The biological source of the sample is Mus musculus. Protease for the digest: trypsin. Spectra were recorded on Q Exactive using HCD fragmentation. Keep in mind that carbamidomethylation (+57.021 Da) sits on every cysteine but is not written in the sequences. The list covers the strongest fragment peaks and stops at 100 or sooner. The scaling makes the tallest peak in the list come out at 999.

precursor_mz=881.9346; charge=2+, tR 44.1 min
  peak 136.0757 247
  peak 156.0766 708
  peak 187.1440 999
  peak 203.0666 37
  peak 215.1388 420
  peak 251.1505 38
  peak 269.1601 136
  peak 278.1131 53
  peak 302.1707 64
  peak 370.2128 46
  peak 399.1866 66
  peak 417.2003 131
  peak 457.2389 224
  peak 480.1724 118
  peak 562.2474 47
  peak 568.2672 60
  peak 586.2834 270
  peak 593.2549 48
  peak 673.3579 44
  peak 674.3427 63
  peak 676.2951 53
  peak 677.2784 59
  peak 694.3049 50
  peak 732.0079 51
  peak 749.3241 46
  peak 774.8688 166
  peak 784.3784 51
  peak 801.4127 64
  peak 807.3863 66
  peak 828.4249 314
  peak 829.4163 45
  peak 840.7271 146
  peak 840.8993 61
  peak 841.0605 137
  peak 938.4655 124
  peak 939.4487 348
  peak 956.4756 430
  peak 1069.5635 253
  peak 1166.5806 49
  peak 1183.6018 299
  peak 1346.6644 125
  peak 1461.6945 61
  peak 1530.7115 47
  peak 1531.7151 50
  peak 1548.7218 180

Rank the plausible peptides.
TLSDYNIQK[GG]ESTLH (99%)

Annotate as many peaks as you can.
136.08 = Y immonium; 156.08 = y1; 187.14 = a2; 203.07 = internal-SD; 215.14 = b2; 251.15 = y2-H2O; 269.16 = y2; 278.11 = internal-YN; 302.17 = b3; 370.21 = y3; 399.19 = b4-H2O; 417.20 = b4; 457.24 = y4; 480.17 = internal-SDYN; 562.25 = b5-H2O; 568.27 = y5-H2O; 586.28 = y5; 676.30 = b6-H2O; 677.28 = b6-NH3; 694.30 = b6; 774.87 = y12 2+; 807.39 = b7; 828.42 = y6; 938.47 = y7-H2O; 939.45 = y7-NH3; 956.48 = y7; 1069.56 = y8; 1166.58 = y9-NH3; 1183.60 = y9; 1346.66 = y10; 1461.69 = y11; 1530.71 = y12-H2O; 1531.72 = y12-NH3; 1548.72 = y12

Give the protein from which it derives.
Ubiquitin-ribosomal protein eS31 fusion protein (Rps27a, P62983), residues 55 to 68 (other genes whose proteins hold it: 6).

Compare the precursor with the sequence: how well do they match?
Computed m/z 881.9339, giving +0.7 ppm error.